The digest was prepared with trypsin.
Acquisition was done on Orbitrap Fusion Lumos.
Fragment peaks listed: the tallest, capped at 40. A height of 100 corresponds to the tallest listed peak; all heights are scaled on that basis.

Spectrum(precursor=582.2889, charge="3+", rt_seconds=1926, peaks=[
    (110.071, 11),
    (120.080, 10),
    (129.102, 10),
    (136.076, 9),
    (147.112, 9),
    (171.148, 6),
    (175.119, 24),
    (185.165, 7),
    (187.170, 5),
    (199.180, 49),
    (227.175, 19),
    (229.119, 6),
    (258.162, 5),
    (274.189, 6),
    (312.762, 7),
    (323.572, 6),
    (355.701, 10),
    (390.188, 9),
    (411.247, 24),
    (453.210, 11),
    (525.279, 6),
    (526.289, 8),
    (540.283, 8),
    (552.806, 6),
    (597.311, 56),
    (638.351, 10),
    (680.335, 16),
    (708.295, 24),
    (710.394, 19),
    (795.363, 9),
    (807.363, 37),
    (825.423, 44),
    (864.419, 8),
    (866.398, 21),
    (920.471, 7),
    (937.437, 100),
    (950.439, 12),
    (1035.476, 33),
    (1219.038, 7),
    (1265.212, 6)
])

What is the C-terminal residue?
R, arginine.

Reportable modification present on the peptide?
No modifications to list.

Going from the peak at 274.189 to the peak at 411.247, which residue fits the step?
Delta = 137.058; match: histidine (H) (residue mass 137.059).

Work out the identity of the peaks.
175.119	y1 +R
274.189	y2 +V
411.247	y3 +H
597.311	y5 +GE
710.394	y6 +I
355.701	y6(2+)
825.423	y7 +D
708.295	b6
807.363	b7 +V
1035.476	b9 +ID
229.119	internal-EV
110.071	imm(H)
136.076	imm(Y)

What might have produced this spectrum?
GDSRYEVIDIGEHVR
Certainty: 0.99
Probable second peptide in the scan: IIAADNIYDR (2+), giving b2 227.175, y3 453.210, y5 680.335, y6 795.363, y7 866.398, y8 937.437